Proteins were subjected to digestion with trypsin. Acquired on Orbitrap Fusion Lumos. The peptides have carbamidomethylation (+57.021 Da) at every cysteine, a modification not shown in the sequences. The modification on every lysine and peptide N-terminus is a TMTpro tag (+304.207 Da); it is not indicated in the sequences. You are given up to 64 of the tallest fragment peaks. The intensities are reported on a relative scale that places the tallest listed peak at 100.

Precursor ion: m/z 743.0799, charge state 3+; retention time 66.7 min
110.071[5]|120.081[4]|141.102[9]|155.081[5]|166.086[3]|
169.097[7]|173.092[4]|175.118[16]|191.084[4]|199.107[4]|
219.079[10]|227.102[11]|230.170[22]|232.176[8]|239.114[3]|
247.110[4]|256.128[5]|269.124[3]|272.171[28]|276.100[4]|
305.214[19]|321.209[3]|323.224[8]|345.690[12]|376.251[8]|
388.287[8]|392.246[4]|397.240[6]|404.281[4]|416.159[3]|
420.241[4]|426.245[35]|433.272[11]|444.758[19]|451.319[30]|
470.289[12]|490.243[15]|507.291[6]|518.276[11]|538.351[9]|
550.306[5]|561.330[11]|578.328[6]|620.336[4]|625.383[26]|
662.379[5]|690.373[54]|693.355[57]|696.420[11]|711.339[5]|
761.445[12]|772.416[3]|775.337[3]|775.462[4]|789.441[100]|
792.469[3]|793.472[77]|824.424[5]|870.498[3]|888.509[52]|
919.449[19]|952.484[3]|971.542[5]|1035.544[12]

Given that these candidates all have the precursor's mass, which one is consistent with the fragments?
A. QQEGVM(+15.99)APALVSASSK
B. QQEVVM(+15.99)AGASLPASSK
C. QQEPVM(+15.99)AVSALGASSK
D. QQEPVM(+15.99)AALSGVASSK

B - QQEVVM(+15.99)AGASLPASSK. The b and y ion matches total 7 for A, 12 for B, 7 for C and 7 for D.

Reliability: 99%
Assignments: 789.441 b4; 793.472 y5; 690.373 b3; 888.509 b5; 451.319 y1; 625.383 y3; 305.214 tag ion; 761.445 a4; 1035.544 b6; 696.420 y4; 433.272 b1; 561.330 b2; 219.079 int(M(+15.99)A); 141.102 int(PA-CO); 538.351 y2; 169.097 int(PA); 397.240 y5(2+); 662.379 a3; 971.542 b6-CH4SO; 256.128 int(PAS); 191.084 int(M(+15.99)A-CO); 276.100 int(M(+15.99)AG); 775.462 y5-H2O; 247.110 int(VM(+15.99)); 870.498 b5-H2O; 772.416 b4-NH3